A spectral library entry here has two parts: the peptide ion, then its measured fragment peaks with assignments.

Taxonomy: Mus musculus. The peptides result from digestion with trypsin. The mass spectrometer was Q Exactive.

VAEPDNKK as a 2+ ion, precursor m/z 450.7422
• 801.41,10 = y7
• 731.38,1
• 730.37,5 = y6
• 712.36,6 = y6-H2O
• 603.33,1
• 601.33,30 = y5
• 584.31,3 = y5-NH3
• 549.23,1
• 504.28,3 = y4
• 473.24,1
• 455.22,8 = internal PDNK
• 438.20,1
• 433.26,6
• 420.19,1
• 416.23,1
• 401.21,3 = y7^2
• 393.14,1
• 389.25,11 = y3
• 386.24,4
• 372.22,4 = y3-NH3
• 356.69,17 = y6-H2O^2
• 341.15,1
• 327.13,5 = internal PDN
• 323.14,1
• 322.19,58
• 304.18,7
• 301.17,6 = y5^2
• 300.16,3 = b3
• 287.15,9
• 286.19,1
• 283.18,1
• 275.21,3 = y2
• 262.16,1
• 261.16,1
• 243.15,4 = internal NK
• 226.12,6
• 213.09,2 = internal PD
• 209.09,5
• 201.09,10 = internal AE
• 195.09,2
• 175.12,10
• 173.09,7 = internal AE-CO
• 171.11,55 = b2
• 167.09,1
• 155.08,1
• 147.11,12 = y1
• 143.12,47 = a2
• 136.08,1
• 130.09,7 = y1-NH3
• 129.10,36 = y1-H2O
• 120.08,4
• 115.09,3
• 112.09,1
• 110.07,6
• 102.06,13 = immonium E
• 101.11,3 = immonium K
• 88.04,3 = immonium D
• 87.06,3 = immonium N
• 86.10,4
• 84.08,29 = immonium K-NH3
• 84.05,8 = immonium E-H2O
• 74.06,4
• 72.08,100 = immonium V
• 70.07,17 = immonium P
Certainty: 0.99

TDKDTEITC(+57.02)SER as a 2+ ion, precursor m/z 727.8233
• 1110.47,42 = y9
• 1093.45,4 = y9-NH3
• 995.45,36 = y8
• 894.39,17 = y7
• 765.36,28 = y6
• 718.82,4 = precursor-H2O^2
• 714.41,8
• 710.38,12
• 703.54,5
• 684.38,11
• 679.25,4
• 670.85,5
• 658.79,3
• 652.27,30 = y5
• 650.64,5
• 647.44,5
• 644.52,16
• 631.32,5
• 619.79,24 = y10^2
• 613.53,6
• 610.38,4
• 597.65,11
• 596.85,9
• 585.53,4
• 561.56,3
• 560.00,6
• 551.22,13 = y4
• 538.28,4
• 477.37,3
• 460.20,16 = b4
• 442.19,10 = b4-H2O
• 391.19,6 = y3
• 345.18,4 = b3
• 344.16,4
• 327.17,4 = b3-H2O
• 255.15,6
• 244.13,16 = internal DK
• 226.12,24
• 217.08,5 = b2
• 189.09,5 = a2
• 175.12,27 = y1
• 171.08,4
• 145.10,3
• 129.10,100
• 112.09,4 = immonium R-NH3
• 111.22,3
Certainty: 0.99